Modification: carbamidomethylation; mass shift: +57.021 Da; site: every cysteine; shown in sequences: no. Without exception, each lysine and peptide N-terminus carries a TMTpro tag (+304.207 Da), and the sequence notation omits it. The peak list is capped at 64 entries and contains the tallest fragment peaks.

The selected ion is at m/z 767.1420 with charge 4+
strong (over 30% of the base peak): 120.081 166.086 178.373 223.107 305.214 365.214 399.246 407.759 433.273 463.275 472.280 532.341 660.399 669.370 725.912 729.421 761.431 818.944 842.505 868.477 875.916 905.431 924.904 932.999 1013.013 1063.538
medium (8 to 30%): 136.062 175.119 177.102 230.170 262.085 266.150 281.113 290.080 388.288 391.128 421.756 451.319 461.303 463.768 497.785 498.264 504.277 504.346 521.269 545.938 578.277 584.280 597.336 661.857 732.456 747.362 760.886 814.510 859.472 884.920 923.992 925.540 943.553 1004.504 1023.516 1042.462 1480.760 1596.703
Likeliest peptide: QVQS(ph)LTCEVDALKGTNESLER
ID confidence: near certain, 99%
Precursor error: -0.3 ppm; Bonds covered: 15 of 20; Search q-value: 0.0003; Protein: Vimentin (Vim, P20152); Observed mass: 3064.539 Da
Annotation: y1+ (175.119), TC internal (262.085), CE internal (290.080), whole tag (305.214), TCE internal (391.128), b1+ (433.273), y4+ (504.277), a2+ (504.346), b2+ (532.341), b3+ (660.399), y9++ (669.370), y10++ (725.912), b4-H3PO4+ (729.421), DALK internal (732.456), y6+ (747.362), y11++ (761.431), y12++ (818.944), b5-H3PO4+ (842.505), y13-H2O++ (859.472), y13++ (868.477), y8+ (905.431), y14-H2O++ (923.992), y14++ (932.999), b6-H3PO4+ (943.553), y15-NH3++ (1004.504), y15++ (1013.013), b6-H2O+ (1023.516), y16++ (1063.538)

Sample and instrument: Source organism: Mus musculus. Recorded for this sample: material: pancreas tissue; extract: phosphopeptide enrichment (Fe-NTA). Digestion: trypsin. The spectra come from Orbitrap Fusion Lumos, and fragmentation was by HCD.